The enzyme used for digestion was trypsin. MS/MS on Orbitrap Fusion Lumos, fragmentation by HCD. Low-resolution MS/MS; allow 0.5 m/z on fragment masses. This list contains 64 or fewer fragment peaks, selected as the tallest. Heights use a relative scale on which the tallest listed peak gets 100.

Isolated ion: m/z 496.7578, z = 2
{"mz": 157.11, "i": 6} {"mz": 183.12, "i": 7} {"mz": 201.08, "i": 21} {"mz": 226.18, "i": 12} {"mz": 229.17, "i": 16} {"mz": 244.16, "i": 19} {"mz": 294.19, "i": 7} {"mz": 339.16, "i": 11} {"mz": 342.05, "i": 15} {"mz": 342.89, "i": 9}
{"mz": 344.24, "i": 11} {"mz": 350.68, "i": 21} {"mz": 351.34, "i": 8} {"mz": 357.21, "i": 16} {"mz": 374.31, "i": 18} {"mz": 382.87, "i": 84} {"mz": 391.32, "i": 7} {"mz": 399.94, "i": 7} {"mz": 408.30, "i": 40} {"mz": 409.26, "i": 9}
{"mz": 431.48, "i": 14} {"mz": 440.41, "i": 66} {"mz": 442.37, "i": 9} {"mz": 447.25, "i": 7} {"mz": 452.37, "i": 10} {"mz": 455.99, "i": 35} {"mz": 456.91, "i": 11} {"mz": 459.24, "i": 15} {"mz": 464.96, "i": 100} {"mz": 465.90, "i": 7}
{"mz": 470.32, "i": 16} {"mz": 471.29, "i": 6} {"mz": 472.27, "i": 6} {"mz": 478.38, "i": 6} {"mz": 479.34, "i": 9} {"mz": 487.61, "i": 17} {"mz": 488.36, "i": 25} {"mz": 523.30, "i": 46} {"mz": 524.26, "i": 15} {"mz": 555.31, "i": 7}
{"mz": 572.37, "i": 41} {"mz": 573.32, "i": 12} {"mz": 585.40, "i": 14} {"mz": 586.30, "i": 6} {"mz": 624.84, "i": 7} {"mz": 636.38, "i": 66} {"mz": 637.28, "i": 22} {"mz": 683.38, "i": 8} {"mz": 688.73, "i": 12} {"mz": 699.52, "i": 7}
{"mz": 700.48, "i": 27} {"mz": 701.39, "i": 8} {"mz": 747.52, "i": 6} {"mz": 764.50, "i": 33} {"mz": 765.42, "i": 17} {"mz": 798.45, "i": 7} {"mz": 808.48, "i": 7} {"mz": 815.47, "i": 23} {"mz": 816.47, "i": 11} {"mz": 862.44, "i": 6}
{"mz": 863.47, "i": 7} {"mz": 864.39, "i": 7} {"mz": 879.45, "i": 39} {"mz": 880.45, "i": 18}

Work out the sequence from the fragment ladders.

Neutral precursor mass: 991.501 Da, from m/z 496.7578 at charge 2+.

Beginning at water plus a proton (19.018), read the y ions from the C-terminus:
y2 294.19: +275.17 = maybe F + K/Q, or K/Q + M(+15.99); order not shown
y3 408.30: +114.11 = N
y4 523.30: +115.00 = D
y5 636.38: +113.08 = L/I
y6 764.50: +128.12 = K/Q
y7 879.45: +114.95 = D
Subtracting the last y ion from MH+: 113.06 = L/I

The b-ion series, read from the N-terminus, with a start of 1.007 (one proton):
b2 229.17: +228.16 = maybe D + L/I, or E + V, or M + P, or N + N; order not shown
b3 357.21: +128.04 = K/Q
b4 470.32: +113.11 = L/I
b5 585.40: +115.08 = D
b6 699.52: +114.12 = N
Remaining mass between the last b ion and MH+ - H2O: 274.98 = maybe F + K/Q, or K/Q + M(+15.99); order not shown

From these steps alone: LD(K/Q)LDN[275.17]. Leu and Ile weigh the same, so both are written L.

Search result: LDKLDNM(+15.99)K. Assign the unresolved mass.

275.17 = M(+15.99)K (calculated 275.130)
Its calculated mass is 991.501 Da, and the precursor gives 991.501.

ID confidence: almost certain, 99%
Peak labels: [(294.19, "y2 +M(+15.99)K"), (408.30, "y3 +N"), (523.30, "y4 +D"), (636.38, "y5 +L"), (764.50, "y6 +K"), (382.87, "y6++"), (879.45, "y7 +D"), (440.41, "y7++"), (229.17, "b2 +LD"), (357.21, "b3 +K"), (470.32, "b4 +L"), (585.40, "b5 +D"), (699.52, "b6 +N"), (391.32, "y3-NH3"), (747.52, "y6-NH3"), (862.44, "y7-NH3"), (452.37, "b4-H2O"), (442.37, "a4"), (409.26, "y3 isotope"), (471.29, "b4 isotope"), (524.26, "y4 isotope"), (586.30, "b5 isotope"), (637.28, "y5 isotope"), (765.42, "y6 isotope"), (880.45, "y7 isotope")]